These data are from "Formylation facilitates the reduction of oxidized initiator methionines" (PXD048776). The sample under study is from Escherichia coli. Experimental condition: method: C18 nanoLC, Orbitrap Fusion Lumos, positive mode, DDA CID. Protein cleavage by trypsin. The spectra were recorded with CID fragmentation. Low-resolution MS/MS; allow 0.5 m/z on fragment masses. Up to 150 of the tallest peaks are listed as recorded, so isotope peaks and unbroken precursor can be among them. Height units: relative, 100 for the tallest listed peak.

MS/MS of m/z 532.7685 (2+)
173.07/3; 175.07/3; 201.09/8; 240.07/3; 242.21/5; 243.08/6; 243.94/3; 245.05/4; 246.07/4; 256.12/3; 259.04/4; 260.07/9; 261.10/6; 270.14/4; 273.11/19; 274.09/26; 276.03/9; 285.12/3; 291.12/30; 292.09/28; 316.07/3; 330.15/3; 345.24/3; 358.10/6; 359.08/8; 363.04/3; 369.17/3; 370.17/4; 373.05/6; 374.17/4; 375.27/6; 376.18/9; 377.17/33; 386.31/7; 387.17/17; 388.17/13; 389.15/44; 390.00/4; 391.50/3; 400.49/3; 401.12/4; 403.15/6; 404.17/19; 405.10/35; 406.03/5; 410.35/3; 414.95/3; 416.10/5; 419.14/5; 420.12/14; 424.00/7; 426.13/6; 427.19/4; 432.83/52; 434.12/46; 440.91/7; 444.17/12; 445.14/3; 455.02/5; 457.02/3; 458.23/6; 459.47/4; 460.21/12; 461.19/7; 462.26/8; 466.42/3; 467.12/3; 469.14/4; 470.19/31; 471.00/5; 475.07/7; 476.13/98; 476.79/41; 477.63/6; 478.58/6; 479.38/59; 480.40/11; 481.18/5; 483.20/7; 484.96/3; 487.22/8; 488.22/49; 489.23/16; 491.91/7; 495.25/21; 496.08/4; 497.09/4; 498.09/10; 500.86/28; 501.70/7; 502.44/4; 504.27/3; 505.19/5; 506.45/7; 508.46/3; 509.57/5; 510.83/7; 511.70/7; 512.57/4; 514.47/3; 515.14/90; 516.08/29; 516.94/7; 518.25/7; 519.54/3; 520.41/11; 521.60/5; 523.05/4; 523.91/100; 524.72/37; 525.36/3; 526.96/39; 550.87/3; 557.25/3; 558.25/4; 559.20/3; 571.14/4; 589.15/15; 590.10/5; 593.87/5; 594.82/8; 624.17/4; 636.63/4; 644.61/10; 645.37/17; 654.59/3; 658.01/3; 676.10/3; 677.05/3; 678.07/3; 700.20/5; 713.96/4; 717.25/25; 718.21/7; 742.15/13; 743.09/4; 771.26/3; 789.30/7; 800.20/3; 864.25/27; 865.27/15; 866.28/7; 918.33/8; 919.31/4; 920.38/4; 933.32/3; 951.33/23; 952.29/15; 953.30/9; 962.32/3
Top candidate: ISM(ox)QEALEK
Estimated confidence: 0.99
Mods: oxidation on M3 | Calculated monoisotopic mass: 1063.5220 Da | Mass error: +0.5 ppm | Organism: Escherichia coli | Order taken from the database: none
Explained peaks:
  173.07 a2
  201.09 b2
  259.04 y2-NH3
  276.03 y2
  359.08 y6++
  389.15 y3
  390.00 y3 isotope
  432.83 y7++
  460.21 y4
  476.13 b4
  523.91 precursor-H2O++
  589.15 y5
  590.10 y5 isotope
  717.25 y6
  718.21 y6 isotope
  771.26 b7-H2O
  789.30 b7
  864.25 y7
  865.27 y7 isotope
  918.33 b8
  919.31 b8 isotope
  933.32 y8-H2O
  951.33 y8
  952.29 y8 isotope